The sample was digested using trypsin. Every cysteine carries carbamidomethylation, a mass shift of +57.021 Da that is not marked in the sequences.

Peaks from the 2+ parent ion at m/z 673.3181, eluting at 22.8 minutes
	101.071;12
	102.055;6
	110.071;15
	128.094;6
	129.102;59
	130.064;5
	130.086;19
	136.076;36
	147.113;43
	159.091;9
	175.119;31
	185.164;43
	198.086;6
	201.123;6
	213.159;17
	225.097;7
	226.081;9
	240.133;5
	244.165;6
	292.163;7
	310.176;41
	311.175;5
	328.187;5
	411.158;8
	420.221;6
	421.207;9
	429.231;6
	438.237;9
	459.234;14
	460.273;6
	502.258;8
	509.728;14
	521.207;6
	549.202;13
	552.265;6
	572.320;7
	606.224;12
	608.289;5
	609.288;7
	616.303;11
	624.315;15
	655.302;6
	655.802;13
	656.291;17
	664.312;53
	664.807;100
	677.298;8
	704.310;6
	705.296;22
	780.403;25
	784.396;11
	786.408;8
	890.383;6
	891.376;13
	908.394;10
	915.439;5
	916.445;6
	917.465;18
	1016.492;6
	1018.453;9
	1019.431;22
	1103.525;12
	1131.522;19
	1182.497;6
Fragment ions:
  101.071 a1
  102.055 imm(E)
  110.071 imm(H)
  129.102 y1-H2O
  130.086 y1-NH3
  136.076 imm(Y)
  147.113 y1
  159.091 imm(W)
  225.097 b2-H2O
  226.081 b2-NH3
  292.163 y2-H2O
  310.176 y2
  411.158 b4-H2O
  420.221 y3-H2O
  421.207 y3-NH3
  438.237 y3
  459.234 y7²⁺
  509.728 b9-H2O²⁺
  549.202 b5-NH3
  552.265 y9²⁺
  606.224 b6-NH3
  609.288 y10²⁺
  624.315 y4
  664.312 p-H2O²⁺
  664.807 p-NH3²⁺
  704.310 b7-H2O
  705.296 b7-NH3
  780.403 y6
  890.383 b8-H2O
  891.376 b8-NH3
  908.394 b8
  917.465 y7
  1018.453 b9-H2O
  1019.431 b9-NH3
  1103.525 y9
  1182.497 b10-NH3
Proposed peptide: QNGEHGVWQYK - 99%
Mods: none
Molecular formula: C60H84N18O18
Precursor error: +0.4 ppm
Intensity explained: 71%
Bonds covered: 8 of 10
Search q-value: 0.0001
Precursor neutral mass: 1344.622 Da
Order not shown by the fragments: G3-E4, G6-V7